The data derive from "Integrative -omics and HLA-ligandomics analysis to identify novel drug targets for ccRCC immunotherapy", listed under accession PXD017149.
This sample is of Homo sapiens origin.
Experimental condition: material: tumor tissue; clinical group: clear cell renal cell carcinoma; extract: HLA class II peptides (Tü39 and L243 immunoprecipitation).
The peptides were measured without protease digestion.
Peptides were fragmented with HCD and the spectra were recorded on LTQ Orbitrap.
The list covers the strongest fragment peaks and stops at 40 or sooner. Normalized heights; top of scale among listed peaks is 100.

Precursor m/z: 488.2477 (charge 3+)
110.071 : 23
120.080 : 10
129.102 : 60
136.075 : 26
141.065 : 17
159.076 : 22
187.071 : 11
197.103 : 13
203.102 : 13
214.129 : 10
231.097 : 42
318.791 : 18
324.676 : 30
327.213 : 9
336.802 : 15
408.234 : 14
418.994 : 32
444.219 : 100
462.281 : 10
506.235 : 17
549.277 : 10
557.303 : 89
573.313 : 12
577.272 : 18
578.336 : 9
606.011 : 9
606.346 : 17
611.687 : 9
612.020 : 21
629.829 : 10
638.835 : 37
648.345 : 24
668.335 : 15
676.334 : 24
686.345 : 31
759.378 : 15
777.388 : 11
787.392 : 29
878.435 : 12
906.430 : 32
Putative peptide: GEYRAVTELGRPD (near certain, 99%)
Molecular formula: C62H99N19O22 | Calculated monoisotopic mass: 1461.7212 Da | Precursor mass error: +0.0 ppm | Backbone bonds with an ion: 8 of 12 | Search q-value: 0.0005 | From protein: HLA class II histocompatibility antigen, DR beta 5 chain (HLA-DRB5, Q30154) | Location: 74-86 | Species: Homo sapiens | Observed mass: 1461.721 Da | Order not fixed by the main ion series: G1-E2, Y3-R4, G10-R11, P12-D13
Fragment matches: y2 = 231.10, y4 = 444.22, y5 = 557.30, y6 = 686.35, y7 = 787.39, y11^2 = 638.84, b2 = 187.07, b4 = 506.24, b5 = 577.27, b6 = 676.33, b7 = 777.39, b8 = 906.43, y6-18 = 668.34, y11-18^2 = 629.83, b7-18 = 759.38, a2 = 159.08, a5 = 549.28, a6 = 648.35, a8 = 878.44, int. GR = 214.13, int. RAV = 327.21, immonium Y = 136.08